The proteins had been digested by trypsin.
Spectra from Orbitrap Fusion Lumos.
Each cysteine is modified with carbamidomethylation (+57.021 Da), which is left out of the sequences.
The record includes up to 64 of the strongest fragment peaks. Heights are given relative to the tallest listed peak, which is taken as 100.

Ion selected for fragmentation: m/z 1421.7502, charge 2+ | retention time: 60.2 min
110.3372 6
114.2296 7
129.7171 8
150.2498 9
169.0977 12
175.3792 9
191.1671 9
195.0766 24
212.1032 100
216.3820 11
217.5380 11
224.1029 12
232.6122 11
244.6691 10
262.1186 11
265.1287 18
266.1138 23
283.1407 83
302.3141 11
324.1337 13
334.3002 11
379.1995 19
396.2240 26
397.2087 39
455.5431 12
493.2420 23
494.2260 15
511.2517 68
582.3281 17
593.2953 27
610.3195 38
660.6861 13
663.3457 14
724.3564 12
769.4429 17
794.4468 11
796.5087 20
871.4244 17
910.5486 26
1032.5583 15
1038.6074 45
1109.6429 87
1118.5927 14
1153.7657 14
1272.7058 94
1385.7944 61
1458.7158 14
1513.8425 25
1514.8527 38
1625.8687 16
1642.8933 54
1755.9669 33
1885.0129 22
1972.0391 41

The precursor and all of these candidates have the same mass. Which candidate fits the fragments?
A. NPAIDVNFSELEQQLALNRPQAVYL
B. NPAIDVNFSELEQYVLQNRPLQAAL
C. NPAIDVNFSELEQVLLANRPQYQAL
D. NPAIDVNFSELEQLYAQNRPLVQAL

D, peptide NPAIDVNFSELEQLYAQNRPLVQAL.

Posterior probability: 0.90
Assignments: y7+ (796.51); y8+ (910.55); y9+ (1038.61); y10+ (1109.64); y11+ (1272.71); y12+ (1385.79); y13+ (1513.84); y14+ (1642.89); y15+ (1755.97); y16+ (1885.01); y17+ (1972.04); b2+ (212.10); b3+ (283.14); b4+ (396.22); b5+ (511.25); b6+ (610.32); b7+ (724.36); b8+ (871.42); y14-NH3+ (1625.87); b2-NH3+ (195.08); b3-H2O+ (265.13); b3-NH3+ (266.11); b4-NH3+ (379.20); b5-H2O+ (493.24); b5-NH3+ (494.23); b6-NH3+ (593.30); a6+ (582.33); internal-PA (169.10); internal-NF (262.12); internal-PAID (397.21); y13+ iso1 (1514.85)